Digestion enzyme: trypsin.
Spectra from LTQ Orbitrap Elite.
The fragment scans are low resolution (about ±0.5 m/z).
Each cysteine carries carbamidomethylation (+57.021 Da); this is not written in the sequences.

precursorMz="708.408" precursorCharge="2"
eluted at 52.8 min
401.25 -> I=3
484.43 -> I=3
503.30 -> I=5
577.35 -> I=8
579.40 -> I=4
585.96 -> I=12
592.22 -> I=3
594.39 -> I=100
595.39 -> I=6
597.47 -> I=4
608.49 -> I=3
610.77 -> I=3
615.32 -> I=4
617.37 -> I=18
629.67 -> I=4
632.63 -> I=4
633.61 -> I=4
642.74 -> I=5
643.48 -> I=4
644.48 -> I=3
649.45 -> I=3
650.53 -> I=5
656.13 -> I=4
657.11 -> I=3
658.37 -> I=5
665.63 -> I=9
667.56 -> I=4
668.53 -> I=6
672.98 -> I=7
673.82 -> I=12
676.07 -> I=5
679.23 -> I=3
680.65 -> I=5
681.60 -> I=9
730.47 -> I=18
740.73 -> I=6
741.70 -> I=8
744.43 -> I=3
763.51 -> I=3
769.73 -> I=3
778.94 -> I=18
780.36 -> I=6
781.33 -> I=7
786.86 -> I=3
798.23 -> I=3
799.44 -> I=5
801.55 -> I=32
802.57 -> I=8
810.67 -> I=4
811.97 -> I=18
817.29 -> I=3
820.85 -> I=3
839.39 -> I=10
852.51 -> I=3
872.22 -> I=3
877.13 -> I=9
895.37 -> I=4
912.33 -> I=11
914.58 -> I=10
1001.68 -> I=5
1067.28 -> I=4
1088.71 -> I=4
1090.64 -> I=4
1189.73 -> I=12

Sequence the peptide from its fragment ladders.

Since the precursor at m/z 708.408 has charge 2+, its neutral mass is 1414.801 Da.

Reading the y ions from the C-terminus, with water plus a proton (19.018) as the start:
y? 503.30: +484.28 = an unread stretch
y? 617.37: +114.07 = N
y? 730.47: +113.10 = L/I
y? 801.55: +71.08 = A
y? 914.58: +113.03 = L/I
y? 1001.68: +87.10 = S
y? 1088.71: +87.03 = S
y? 1189.73: +101.02 = T
Step from the last y ion to MH+: 226.08 = perhaps E + P, or L/I + L/I (order unknown)

Putting the steps together: (226.08 Da)TSSLALN(484.28 Da). This is not a full sequence. Any L could be I.

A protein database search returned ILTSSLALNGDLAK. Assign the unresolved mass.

IL weighs 226.168, for the gap of 226.08.
GDLAK weighs 484.265, for the gap of 484.28.
The whole peptide comes to 1414.803 Da, against 1414.801 measured.

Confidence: 0.99
Peak assignments: y8^2+ = 401.25, y5 = 503.30, b6-H2O = 597.47, y6 = 617.37, b7-H2O = 668.53, y7 = 730.47, y8 = 801.55, y8 iso1 = 802.57, y9 = 914.58, y10 = 1001.68, y11 = 1088.71, y12 = 1189.73